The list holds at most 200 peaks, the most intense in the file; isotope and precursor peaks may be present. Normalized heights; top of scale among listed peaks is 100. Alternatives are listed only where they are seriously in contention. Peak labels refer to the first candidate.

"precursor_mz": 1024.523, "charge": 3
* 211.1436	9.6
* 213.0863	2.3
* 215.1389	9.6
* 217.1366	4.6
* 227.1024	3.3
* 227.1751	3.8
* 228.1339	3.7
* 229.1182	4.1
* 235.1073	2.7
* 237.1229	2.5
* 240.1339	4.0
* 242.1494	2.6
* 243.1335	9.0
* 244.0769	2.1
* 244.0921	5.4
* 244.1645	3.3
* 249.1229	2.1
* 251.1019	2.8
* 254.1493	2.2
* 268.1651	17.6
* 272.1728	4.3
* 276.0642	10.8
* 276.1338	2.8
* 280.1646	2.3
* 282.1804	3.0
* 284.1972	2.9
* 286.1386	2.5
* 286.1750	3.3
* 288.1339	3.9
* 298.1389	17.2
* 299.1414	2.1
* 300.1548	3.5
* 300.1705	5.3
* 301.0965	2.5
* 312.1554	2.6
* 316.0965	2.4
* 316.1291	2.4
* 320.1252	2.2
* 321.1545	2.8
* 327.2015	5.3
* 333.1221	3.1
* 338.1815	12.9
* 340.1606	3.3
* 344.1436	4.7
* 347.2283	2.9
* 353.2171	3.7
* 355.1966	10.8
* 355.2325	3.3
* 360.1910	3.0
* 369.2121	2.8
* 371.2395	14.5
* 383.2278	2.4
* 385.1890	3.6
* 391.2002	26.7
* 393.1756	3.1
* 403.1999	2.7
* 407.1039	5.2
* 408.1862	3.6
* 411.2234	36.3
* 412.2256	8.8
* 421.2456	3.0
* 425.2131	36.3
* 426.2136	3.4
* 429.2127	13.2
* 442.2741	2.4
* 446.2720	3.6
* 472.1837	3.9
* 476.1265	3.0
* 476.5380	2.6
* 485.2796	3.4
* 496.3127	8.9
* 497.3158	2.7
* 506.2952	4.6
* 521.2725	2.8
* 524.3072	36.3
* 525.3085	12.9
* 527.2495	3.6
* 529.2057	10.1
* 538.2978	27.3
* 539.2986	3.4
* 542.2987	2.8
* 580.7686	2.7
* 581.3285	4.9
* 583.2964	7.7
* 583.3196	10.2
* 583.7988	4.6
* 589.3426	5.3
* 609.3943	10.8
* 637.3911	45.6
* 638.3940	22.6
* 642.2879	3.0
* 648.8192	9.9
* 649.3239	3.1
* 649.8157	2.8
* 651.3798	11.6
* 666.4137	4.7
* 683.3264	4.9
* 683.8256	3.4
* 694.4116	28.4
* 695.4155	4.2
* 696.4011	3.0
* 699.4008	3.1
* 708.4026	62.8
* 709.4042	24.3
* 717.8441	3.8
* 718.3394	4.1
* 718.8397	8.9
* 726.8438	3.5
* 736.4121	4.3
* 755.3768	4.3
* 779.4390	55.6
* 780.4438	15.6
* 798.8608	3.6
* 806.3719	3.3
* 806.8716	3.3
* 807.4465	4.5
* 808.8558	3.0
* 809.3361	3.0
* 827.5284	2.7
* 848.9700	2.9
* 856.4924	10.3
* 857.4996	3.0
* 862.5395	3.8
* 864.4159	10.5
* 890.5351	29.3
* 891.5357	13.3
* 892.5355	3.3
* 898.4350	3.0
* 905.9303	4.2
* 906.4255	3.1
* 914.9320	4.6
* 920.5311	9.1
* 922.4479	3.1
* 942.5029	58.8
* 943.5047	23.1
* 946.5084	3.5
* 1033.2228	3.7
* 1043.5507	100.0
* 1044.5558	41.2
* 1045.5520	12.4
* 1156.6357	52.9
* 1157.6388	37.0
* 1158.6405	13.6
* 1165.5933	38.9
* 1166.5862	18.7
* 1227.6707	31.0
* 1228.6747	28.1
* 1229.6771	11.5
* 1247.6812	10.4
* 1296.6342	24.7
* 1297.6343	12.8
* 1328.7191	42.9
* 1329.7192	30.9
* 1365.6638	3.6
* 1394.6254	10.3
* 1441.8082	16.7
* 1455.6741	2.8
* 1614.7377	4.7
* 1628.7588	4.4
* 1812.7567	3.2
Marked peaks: y2 +YR at 338.18 | y3 +S at 425.21 | y4 +L at 538.30 | y5 +I at 651.38 | y6 +G at 708.40 | y7 +A at 779.44 | y8 +Y at 942.50 | y9 +T at 1043.55 | y10 +I at 1156.64 | y11 +A at 1227.67 | y12 +T at 1328.72 | y13 +L at 1441.81 | b2 +LP at 211.14 | b3 +A at 282.18 | b4 +E at 411.22 | b5 +L at 524.31 | b6 +L at 637.39 | b7 +G at 694.41 | b9 +PV at 890.54 | b11 +C(cam)D at 1165.59 | y2-NH3 at 321.15 | y3-NH3 at 408.19 | y4-NH3 at 521.27 | b5-H2O at 506.30 | a4 at 383.23 | a5 at 496.31 | a6 at 609.39 | a7 at 666.41 | a9 at 862.54 | LT internal at 215.14 | LL internal at 227.18 | YA internal at 235.11 | AGI internal at 242.15 | EL internal at 243.13 | SY internal at 251.10 | GPV internal at 254.15 | LGP internal at 268.17 | C(cam)D internal at 276.06 | LLG internal at 284.20 | ALT internal at 286.18 | PAE internal at 298.14 | AGIL internal at 355.23 | TYAG internal at 393.18 | PVC(cam)D internal at 472.18 | PAELLG internal at 581.33 | PAE internal M+1 at 299.14 | b4 M+1 at 412.23 | y3 M+1 at 426.21 | a5 M+1 at 497.32 | b5 M+1 at 525.31 | y4 M+1 at 539.30 | b6 M+1 at 638.39 | b7 M+1 at 695.42 | y6 M+1 at 709.40 | y7 M+1 at 780.44 | b9 M+1 at 891.54 | b9 M+2 at 892.54 | y8 M+1 at 943.50 | y9 M+1 at 1044.56 | y9 M+2 at 1045.55 | y10 M+1 at 1157.64 | y10 M+2 at 1158.64 | y11 M+1 at 1228.67 | y11 M+2 at 1229.68 | y12 M+1 at 1329.72
What it could be:
1. LPAELLGPVC(cam)DM(ox)C(cam)SALTAITYAGILSYR, probability 90%
PTMs: carbamidomethylation on C10, oxidation on M12 and carbamidomethylation on C13 | Backbone bonds with an ion: 20 of 27 | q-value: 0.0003 | Measured neutral mass: 3070.547 Da | Residues whose order the peaks leave open: L1-P2, P8-V9, C10-D11, M12-A15, Y27-R28

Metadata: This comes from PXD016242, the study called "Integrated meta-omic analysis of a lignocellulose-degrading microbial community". The sample: organism: SEM1b microbial consortium (Ruminiclostridium thermocellum, Coprothermobacter proteolyticus, Methanothermobacter thermautotrophicus and others); material: cells from culture; medium: spruce cellulose medium; time: 18 h. The protease here was trypsin. The measurements used Q Exactive as the mass spectrometer and HCD for fragmentation.